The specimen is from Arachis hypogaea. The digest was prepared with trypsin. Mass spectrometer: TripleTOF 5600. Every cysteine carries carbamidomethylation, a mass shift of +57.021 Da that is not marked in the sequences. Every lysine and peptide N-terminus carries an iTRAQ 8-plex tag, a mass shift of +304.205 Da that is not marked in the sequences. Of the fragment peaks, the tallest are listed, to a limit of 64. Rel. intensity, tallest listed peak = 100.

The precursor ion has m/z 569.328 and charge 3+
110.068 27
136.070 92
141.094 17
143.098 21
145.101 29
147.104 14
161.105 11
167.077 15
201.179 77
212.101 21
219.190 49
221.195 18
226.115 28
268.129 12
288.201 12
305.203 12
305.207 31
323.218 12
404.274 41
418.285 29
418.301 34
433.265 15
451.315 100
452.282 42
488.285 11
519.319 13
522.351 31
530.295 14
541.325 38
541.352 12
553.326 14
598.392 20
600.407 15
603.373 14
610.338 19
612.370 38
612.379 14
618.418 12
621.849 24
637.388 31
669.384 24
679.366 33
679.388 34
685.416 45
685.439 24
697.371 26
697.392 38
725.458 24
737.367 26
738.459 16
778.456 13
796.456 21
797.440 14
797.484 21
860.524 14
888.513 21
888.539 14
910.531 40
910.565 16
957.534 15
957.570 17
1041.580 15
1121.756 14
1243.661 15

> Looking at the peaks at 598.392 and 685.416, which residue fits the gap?
Gap: 87.024 | Match: serine (S) | Residue mass: 87.032

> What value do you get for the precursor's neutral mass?
Subtract 1.00728 from the m/z and multiply the result by 3: 1704.962 Da.

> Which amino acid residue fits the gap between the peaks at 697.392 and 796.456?
The residue matching the gap of 99.064 is valine (V), residue mass 99.068.

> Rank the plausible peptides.
  FTGSVPQSFK: 0.99

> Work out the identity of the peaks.
451.315 y1, 685.416 y3, 452.282 b1, 910.531 y5, 697.392 b4, 679.366 b4-H2O, 669.384 a4, 796.456 b5, 598.392 y2, 553.326 b2

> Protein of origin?
Uncharacterized protein (Ahy_A05g021729, A0A445CY69), residues 287 to 296 (not unique: other genes encoding it, 2).

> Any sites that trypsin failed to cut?
None.

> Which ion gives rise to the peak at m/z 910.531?
The ion observed at m/z 910.531 is y5. It represents the last 5 residues (PQSFK), charge 1+.

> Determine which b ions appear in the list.
b1, b2, b4 and b5.